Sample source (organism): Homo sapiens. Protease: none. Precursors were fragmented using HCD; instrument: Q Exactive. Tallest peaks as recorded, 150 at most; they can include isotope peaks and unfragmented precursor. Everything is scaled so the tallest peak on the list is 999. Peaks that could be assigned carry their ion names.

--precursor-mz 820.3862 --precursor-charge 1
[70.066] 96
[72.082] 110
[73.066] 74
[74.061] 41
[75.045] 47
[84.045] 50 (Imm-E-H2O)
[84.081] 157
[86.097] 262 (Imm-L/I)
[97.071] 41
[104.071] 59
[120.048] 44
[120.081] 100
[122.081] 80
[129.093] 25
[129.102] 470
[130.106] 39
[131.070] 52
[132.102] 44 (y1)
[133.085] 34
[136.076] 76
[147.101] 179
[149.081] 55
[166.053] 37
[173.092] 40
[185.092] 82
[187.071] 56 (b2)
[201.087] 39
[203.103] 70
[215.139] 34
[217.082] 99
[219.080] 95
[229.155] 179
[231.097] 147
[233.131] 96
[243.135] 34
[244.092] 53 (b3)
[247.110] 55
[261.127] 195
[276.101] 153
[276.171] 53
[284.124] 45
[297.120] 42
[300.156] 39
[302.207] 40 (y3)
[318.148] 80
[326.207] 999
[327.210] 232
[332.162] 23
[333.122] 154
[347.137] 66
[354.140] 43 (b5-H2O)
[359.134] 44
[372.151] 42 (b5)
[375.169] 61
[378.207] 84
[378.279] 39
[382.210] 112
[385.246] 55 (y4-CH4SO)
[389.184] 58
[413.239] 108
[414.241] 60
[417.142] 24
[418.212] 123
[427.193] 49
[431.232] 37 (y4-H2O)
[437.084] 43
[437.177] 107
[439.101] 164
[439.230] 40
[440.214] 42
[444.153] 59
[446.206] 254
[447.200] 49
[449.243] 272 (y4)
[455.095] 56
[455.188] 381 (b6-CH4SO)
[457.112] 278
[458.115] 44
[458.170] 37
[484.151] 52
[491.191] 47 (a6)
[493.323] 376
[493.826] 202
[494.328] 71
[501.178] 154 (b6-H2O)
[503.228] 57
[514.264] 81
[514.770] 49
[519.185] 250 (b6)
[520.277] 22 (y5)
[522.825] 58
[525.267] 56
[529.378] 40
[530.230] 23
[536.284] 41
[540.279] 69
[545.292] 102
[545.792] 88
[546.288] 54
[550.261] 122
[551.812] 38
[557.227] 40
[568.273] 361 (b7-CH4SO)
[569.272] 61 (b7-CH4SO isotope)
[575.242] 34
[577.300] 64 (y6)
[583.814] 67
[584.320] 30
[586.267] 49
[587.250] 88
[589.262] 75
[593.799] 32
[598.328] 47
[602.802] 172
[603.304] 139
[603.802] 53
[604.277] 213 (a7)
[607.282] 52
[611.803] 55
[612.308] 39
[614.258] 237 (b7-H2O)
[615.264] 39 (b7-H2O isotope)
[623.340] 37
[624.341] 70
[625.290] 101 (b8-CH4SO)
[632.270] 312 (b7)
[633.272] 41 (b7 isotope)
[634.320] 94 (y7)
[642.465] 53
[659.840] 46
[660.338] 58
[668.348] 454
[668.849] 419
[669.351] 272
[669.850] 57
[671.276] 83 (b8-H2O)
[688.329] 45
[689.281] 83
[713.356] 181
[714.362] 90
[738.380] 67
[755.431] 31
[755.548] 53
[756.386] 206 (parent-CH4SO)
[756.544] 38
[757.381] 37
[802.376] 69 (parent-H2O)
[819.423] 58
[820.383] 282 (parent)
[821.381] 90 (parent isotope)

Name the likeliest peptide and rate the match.
GEGGAM[+15.9949]LGL - 0.99

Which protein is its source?
26S proteasome non-ATPase regulatory subunit 4 (PSMD4, P55036), residues 191 to 199.

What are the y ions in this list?
y1, y3, y4, y5, y6 and y7.